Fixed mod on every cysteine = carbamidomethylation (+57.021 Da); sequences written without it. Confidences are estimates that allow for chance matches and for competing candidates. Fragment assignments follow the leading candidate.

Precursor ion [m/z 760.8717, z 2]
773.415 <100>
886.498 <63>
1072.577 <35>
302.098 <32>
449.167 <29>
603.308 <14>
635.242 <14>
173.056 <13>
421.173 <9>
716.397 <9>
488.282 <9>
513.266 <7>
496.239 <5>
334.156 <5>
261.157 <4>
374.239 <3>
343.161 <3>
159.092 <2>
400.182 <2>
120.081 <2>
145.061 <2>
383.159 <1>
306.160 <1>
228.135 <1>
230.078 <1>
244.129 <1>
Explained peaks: 261.16: y2; 374.24: y3; 488.28: y4; 603.31: y5; 716.40: y6; 773.42: y7; 886.50: y8; 1072.58: y9; 173.06: b1; 302.10: b2; 449.17: b3; 635.24: b4; 244.13: y2-NH3; 145.06: a1; 421.17: a3; 228.14: internal-NL; 230.08: internal-DN; 306.16: internal-FW-CO; 334.16: internal-FW; 343.16: internal-LDN; 400.18: internal-GLDN; 120.08: Imm-F; 159.09: Imm-W
Shortlist: {"[+43.0058]-EEFWLGLDNLNK": "high"}
Mass error: -1.2 ppm
Explained intensity: 96%
Protein match: Tenascin (TNC, P24821)
Protein positions: 2052-2063
Measured neutral mass: 1519.729 Da

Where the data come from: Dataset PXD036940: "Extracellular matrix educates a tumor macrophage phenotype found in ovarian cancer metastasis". Sample organism: Homo sapiens. Recorded for this sample: clinical group: ovarian cancer metastasis; extract: ECM enrichment, urea solubilization, trypsin digest. The enzyme used for digestion was trypsin. Tandem mass spectra were obtained on Q Exactive.